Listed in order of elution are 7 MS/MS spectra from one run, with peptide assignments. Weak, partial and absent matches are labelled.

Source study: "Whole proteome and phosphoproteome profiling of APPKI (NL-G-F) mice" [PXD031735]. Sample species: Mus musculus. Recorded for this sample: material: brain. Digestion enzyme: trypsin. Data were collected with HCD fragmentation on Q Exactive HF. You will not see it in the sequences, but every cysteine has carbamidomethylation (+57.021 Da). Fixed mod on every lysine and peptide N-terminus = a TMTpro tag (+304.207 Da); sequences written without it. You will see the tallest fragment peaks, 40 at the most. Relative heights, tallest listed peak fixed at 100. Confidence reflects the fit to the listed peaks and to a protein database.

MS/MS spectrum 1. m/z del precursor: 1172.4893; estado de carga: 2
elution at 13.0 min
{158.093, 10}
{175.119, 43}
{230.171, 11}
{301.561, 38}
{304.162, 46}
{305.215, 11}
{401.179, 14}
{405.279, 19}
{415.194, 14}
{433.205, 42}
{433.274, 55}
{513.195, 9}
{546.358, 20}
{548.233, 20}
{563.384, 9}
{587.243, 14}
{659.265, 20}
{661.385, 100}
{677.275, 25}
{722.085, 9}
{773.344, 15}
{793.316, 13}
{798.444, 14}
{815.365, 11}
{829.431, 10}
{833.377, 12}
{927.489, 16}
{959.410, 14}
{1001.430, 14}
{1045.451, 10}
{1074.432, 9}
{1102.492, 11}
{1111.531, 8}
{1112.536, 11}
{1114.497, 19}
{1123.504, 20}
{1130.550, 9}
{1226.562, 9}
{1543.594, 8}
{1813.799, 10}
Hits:
#1 QLDHES(ph)DDADREDEER with an M+1 precursor (very strong, 99%)
Explained intensity: 69%; Bonds covered: 11 of 15
Fragment annotation:
{158.093, 10} y1-NH3
{175.119, 43} y1
{230.171, 11} unknown
{301.561, 38} unknown
{304.162, 46} y2
{305.215, 11} tag ion
{401.179, 14} int. DRE
{405.279, 19} a1
{415.194, 14} y3-H2O
{433.205, 42} y3
{433.274, 55} b1
{513.195, 9} unknown
{546.358, 20} b2
{548.233, 20} y4
{563.384, 9} unknown
{587.243, 14} unknown
{659.265, 20} y5-H2O
{661.385, 100} b3
{677.275, 25} y5
{722.085, 9} unknown
{773.344, 15} unknown
{793.316, 13} unknown
{798.444, 14} b4
{815.365, 11} y6-H2O
{829.431, 10} unknown
{833.377, 12} y6
{927.489, 16} b5
{959.410, 14} unknown
{1001.430, 14} y8-H2O
{1045.451, 10} unknown
{1074.432, 9} unknown
{1102.492, 11} unknown
{1111.531, 8} b7-H3PO4
{1112.536, 11} b7-H3PO4 isotope
{1114.497, 19} unknown
{1123.504, 20} unknown
{1130.550, 9} unknown
{1226.562, 9} b8-H3PO4
{1543.594, 8} unknown
{1813.799, 10} unknown

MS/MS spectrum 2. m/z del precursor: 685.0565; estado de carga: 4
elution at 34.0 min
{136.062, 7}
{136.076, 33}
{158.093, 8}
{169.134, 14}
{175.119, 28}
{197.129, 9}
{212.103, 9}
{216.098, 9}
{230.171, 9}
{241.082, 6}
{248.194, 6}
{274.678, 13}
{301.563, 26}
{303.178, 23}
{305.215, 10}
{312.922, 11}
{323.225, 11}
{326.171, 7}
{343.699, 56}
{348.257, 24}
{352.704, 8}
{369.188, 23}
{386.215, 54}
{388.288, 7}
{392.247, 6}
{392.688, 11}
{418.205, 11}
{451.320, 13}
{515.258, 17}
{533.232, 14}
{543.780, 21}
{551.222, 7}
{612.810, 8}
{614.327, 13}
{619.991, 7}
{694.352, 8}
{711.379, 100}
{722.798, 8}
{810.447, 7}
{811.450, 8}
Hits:
#1 SRSS(ph)PSTDHY(ph)SQEVPVEPNR with an M+1 precursor (very weak, 20%)
#2 SRSS(ph)PSTDHYS(ph)QEVPVEPNR with an M+1 precursor (very weak, 15%)
#3 SRS(ph)S(ph)PSTDHYSQEVPVEPNR with an M+1 precursor (very weak, 15%)
#4 SRSS(ph)PST(ph)DHYSQEVPVEPNR with an M+1 precursor (very weak, 10%)
#5 something else (weak, 40%)
The fragments leave the site open.
Fragment annotation (best match):
{136.062, 7} unknown
{136.076, 33} Y immonium
{158.093, 8} y1-NH3
{169.134, 14} int. VP-CO
{175.119, 28} y1
{197.129, 9} int. VP
{212.103, 9} int. PN
{216.098, 9} int. SQ
{230.171, 9} unknown
{241.082, 6} unknown
{248.194, 6} unknown
{274.678, 13} b2^2
{301.563, 26} unknown
{303.178, 23} unknown
{305.215, 10} tag ion
{312.922, 11} unknown
{323.225, 11} unknown
{326.171, 7} int. EVP
{343.699, 56} unknown
{348.257, 24} unknown
{352.704, 8} b4-H3PO4^2
{369.188, 23} y3-NH3
{386.215, 54} y3
{388.288, 7} unknown
{392.247, 6} b1
{392.688, 11} b4-H2O^2
{418.205, 11} unknown
{451.320, 13} unknown
{515.258, 17} y4
{533.232, 14} unknown
{543.780, 21} unknown
{551.222, 7} unknown
{612.810, 8} unknown
{614.327, 13} y5
{619.991, 7} unknown
{694.352, 8} y6-NH3
{711.379, 100} y6
{722.798, 8} unknown
{810.447, 7} y7
{811.450, 8} y7 isotope

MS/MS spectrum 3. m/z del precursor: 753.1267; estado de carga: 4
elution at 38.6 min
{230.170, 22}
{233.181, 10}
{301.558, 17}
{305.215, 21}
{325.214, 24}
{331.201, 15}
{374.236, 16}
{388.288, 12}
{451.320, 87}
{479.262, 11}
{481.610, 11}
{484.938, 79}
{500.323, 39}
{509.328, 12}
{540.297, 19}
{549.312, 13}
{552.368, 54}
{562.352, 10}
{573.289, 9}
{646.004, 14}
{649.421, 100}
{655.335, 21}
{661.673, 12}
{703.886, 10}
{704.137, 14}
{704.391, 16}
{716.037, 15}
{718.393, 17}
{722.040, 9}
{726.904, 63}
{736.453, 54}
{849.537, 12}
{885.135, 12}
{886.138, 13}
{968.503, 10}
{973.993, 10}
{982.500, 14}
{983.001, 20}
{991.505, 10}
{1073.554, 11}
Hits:
#1 RAEHGSGLTRT(ph)PSS(ph)EEISPTK with an M+1 precursor (weak, 40%)
#2 RAEHGSGLTRT(ph)PS(ph)SEEISPTK with an M+1 precursor (very weak, 35%)
#3 something else (very weak, 25%)
The fragments leave the site open.
Fragment annotation (best match):
{230.170, 22} unknown
{233.181, 10} unknown
{301.558, 17} unknown
{305.215, 21} tag ion
{325.214, 24} y3^2
{331.201, 15} b3^2
{374.236, 16} unknown
{388.288, 12} unknown
{451.320, 87} y1
{479.262, 11} unknown
{481.610, 11} unknown
{484.938, 79} unknown
{500.323, 39} unknown
{509.328, 12} unknown
{540.297, 19} unknown
{549.312, 13} unknown
{552.368, 54} y2
{562.352, 10} unknown
{573.289, 9} unknown
{646.004, 14} unknown
{649.421, 100} y3
{655.335, 21} unknown
{661.673, 12} unknown
{703.886, 10} unknown
{704.137, 14} unknown
{704.391, 16} unknown
{716.037, 15} unknown
{718.393, 17} unknown
{722.040, 9} unknown
{726.904, 63} b11-H3PO4^2
{736.453, 54} y4
{849.537, 12} y5
{885.135, 12} unknown
{886.138, 13} unknown
{968.503, 10} unknown
{973.993, 10} unknown
{982.500, 14} b7-NH3
{983.001, 20} unknown
{991.505, 10} unknown
{1073.554, 11} unknown

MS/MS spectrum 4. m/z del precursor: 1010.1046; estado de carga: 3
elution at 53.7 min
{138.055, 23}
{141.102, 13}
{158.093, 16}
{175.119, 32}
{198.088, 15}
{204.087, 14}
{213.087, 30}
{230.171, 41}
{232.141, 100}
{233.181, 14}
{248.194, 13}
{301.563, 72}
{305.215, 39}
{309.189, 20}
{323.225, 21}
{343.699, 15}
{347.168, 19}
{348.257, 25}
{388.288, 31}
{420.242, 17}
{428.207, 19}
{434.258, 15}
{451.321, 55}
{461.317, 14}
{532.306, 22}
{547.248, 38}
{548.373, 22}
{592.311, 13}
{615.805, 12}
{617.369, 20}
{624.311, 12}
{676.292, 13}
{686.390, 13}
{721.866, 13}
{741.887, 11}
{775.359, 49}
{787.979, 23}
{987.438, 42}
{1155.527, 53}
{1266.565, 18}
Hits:
#1 RSS(ph)S(ph)AM(ox)ASANLADEPAPDVEAEDGR with an M+2 precursor (weak, 50%)
#2 RS(ph)SS(ph)AM(ox)ASANLADEPAPDVEAEDGR with an M+2 precursor (very weak, 20%)
#3 RSS(ph)SAM(ox)AS(ph)ANLADEPAPDVEAEDGR with an M+2 precursor (very weak, 10%)
#4 something else (very weak, 20%)
The fragments leave the site open.
Fragment annotation (best match):
{138.055, 23} unknown
{141.102, 13} unknown
{158.093, 16} y1-NH3
{175.119, 32} y1
{198.088, 15} unknown
{204.087, 14} unknown
{213.087, 30} int. PD
{230.171, 41} unknown
{232.141, 100} y2
{233.181, 14} unknown
{248.194, 13} unknown
{301.563, 72} unknown
{305.215, 39} tag ion
{309.189, 20} b3-H3PO4^2
{323.225, 21} unknown
{343.699, 15} unknown
{347.168, 19} y3
{348.257, 25} unknown
{388.288, 31} unknown
{420.242, 17} unknown
{428.207, 19} b5-H3PO4^2
{434.258, 15} unknown
{451.321, 55} unknown
{461.317, 14} b1
{532.306, 22} unknown
{547.248, 38} y5
{548.373, 22} unknown
{592.311, 13} unknown
{615.805, 12} unknown
{617.369, 20} b3-H3PO4
{624.311, 12} unknown
{676.292, 13} y6
{686.390, 13} unknown
{721.866, 13} unknown
{741.887, 11} unknown
{775.359, 49} y7
{787.979, 23} unknown
{987.438, 42} y9
{1155.527, 53} y11
{1266.565, 18} y12-H2O

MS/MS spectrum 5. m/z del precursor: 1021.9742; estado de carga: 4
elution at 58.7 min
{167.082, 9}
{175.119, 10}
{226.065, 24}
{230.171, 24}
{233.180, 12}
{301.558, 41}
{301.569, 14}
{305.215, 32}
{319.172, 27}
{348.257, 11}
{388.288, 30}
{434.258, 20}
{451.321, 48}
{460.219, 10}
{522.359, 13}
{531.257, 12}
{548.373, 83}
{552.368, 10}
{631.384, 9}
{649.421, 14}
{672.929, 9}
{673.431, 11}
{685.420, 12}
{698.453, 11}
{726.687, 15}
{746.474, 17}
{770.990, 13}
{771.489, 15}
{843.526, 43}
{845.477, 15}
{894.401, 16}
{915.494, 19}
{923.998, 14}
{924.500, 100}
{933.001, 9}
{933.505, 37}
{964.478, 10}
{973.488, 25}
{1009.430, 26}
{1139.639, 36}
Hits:
#1 EESEDDQNHSDEDNTEVS(ph)PVKS(ph)PPTPK with an M+2 precursor (weak, 60%)
#2 EESEDDQNHS(ph)DEDNTEVSPVKS(ph)PPTPK with an M+2 precursor (very weak, 15%)
#3 EESEDDQNHSDEDNT(ph)EVSPVKS(ph)PPTPK with an M+2 precursor (very weak, 10%)
The fragments leave the site open.
Fragment annotation (best match):
{167.082, 9} unknown
{175.119, 10} unknown
{226.065, 24} unknown
{230.171, 24} unknown
{233.180, 12} unknown
{301.558, 41} unknown
{301.569, 14} unknown
{305.215, 32} tag ion
{319.172, 27} unknown
{348.257, 11} unknown
{388.288, 30} unknown
{434.258, 20} b1
{451.321, 48} y1
{460.219, 10} unknown
{522.359, 13} unknown
{531.257, 12} unknown
{548.373, 83} y2
{552.368, 10} unknown
{631.384, 9} unknown
{649.421, 14} y3
{672.929, 9} y7-H3PO4^2
{673.431, 11} y7-H3PO4^2 isotope
{685.420, 12} unknown
{698.453, 11} unknown
{726.687, 15} unknown
{746.474, 17} y4
{770.990, 13} y9-H3PO4^2
{771.489, 15} y9-H3PO4^2 isotope
{843.526, 43} y5
{845.477, 15} unknown
{894.401, 16} b5
{915.494, 19} unknown
{923.998, 14} unknown
{924.500, 100} unknown
{933.001, 9} unknown
{933.505, 37} unknown
{964.478, 10} unknown
{973.488, 25} unknown
{1009.430, 26} b6
{1139.639, 36} unknown

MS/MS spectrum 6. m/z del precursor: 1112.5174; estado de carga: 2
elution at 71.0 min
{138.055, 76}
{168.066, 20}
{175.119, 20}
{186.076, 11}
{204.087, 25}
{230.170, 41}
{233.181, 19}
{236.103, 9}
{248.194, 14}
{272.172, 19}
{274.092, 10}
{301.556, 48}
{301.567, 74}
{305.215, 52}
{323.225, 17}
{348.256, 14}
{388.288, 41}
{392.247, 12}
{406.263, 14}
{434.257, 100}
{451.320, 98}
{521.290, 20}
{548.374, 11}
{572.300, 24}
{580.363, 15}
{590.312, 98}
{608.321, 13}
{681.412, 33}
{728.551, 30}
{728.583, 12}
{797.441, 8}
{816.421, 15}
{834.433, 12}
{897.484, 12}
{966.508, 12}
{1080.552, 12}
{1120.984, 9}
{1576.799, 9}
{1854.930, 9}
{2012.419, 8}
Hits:
#1 ESS(ph)PFINS(ph)TDTEK with an M+1 precursor (moderate, 70%)
#2 something else (very weak, 30%)
Fragment annotation:
{138.055, 76} unknown
{168.066, 20} unknown
{175.119, 20} unknown
{186.076, 11} unknown
{204.087, 25} unknown
{230.170, 41} unknown
{233.181, 19} unknown
{236.103, 9} unknown
{248.194, 14} unknown
{272.172, 19} unknown
{274.092, 10} unknown
{301.556, 48} unknown
{301.567, 74} unknown
{305.215, 52} tag ion
{323.225, 17} unknown
{348.256, 14} unknown
{388.288, 41} unknown
{392.247, 12} unknown
{406.263, 14} a1
{434.257, 100} b1
{451.320, 98} y1
{521.290, 20} b2
{548.374, 11} unknown
{572.300, 24} unknown
{580.363, 15} y2
{590.312, 98} b3-H3PO4
{608.321, 13} unknown
{681.412, 33} y3
{728.551, 30} unknown
{728.583, 12} unknown
{797.441, 8} unknown
{816.421, 15} unknown
{834.433, 12} b5-H3PO4
{897.484, 12} y5
{966.508, 12} y6-H3PO4
{1080.552, 12} y7-H3PO4
{1120.984, 9} unknown
{1576.799, 9} unknown
{1854.930, 9} unknown
{2012.419, 8} unknown

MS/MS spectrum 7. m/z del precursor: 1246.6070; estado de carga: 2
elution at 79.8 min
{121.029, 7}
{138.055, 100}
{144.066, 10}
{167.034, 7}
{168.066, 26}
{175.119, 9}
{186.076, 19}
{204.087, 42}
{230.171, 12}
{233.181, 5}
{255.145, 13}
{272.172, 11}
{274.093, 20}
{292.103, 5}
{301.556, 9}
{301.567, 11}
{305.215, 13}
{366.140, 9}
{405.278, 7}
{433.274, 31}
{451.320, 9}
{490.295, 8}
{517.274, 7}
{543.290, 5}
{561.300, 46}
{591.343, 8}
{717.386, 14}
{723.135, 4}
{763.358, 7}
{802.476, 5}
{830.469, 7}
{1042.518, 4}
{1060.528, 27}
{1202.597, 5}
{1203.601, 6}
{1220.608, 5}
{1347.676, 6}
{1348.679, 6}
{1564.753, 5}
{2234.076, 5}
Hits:
#1 QGTGS(ph)LSESSIPSISDTSTPR with an M+1 precursor (moderate, 75%)
#2 QGTGSLS(ph)ESSIPSISDTSTPR with an M+1 precursor (very weak, 20%)
The fragments leave the site open.
Fragment annotation (best match):
{121.029, 7} unknown
{138.055, 100} unknown
{144.066, 10} unknown
{167.034, 7} unknown
{168.066, 26} unknown
{175.119, 9} y1
{186.076, 19} unknown
{204.087, 42} unknown
{230.171, 12} unknown
{233.181, 5} unknown
{255.145, 13} y2-NH3
{272.172, 11} y2
{274.093, 20} unknown
{292.103, 5} unknown
{301.556, 9} unknown
{301.567, 11} unknown
{305.215, 13} tag ion
{366.140, 9} unknown
{405.278, 7} a1
{433.274, 31} b1
{451.320, 9} unknown
{490.295, 8} b2
{517.274, 7} unknown
{543.290, 5} y5-H2O
{561.300, 46} y5
{591.343, 8} b3
{717.386, 14} b5-H3PO4
{723.135, 4} unknown
{763.358, 7} y7
{802.476, 5} unknown
{830.469, 7} b6-H3PO4
{1042.518, 4} y10-H2O
{1060.528, 27} y10
{1202.597, 5} unknown
{1203.601, 6} unknown
{1220.608, 5} b10-H3PO4
{1347.676, 6} y13
{1348.679, 6} y13 isotope
{1564.753, 5} unknown
{2234.076, 5} unknown